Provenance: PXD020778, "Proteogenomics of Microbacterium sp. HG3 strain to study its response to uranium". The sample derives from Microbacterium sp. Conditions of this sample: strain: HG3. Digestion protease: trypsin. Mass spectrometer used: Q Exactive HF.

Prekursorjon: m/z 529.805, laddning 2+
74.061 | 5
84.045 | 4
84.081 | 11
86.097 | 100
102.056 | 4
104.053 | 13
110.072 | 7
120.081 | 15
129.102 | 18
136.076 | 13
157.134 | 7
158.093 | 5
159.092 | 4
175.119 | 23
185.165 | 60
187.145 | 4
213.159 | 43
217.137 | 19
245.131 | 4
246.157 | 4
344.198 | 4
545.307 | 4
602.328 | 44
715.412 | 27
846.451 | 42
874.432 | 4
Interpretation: VIMIGGELAR, 99%
PTMs: none | Monoisotopic mass: 1057.5954 Da | Share of listed intensity explained: 82% | Backbone bonds with an ion: 6 of 9
Ions assigned:
| m/z | ion |
|---|---|
| 84.045 | Imm-E-H2O |
| 86.097 | Imm-L/I |
| 102.056 | Imm-E |
| 104.053 | Imm-M |
| 158.093 | y(1)-NH3 |
| 175.119 | y(1) |
| 185.165 | a(2) |
| 213.159 | b(2) |
| 217.137 | internal IM-CO |
| 245.131 | internal IM |
| 246.157 | y(2) |
| 344.198 | b(3) |
| 545.307 | y(5) |
| 602.328 | y(6) |
| 715.412 | y(7) |
| 846.451 | y(8) |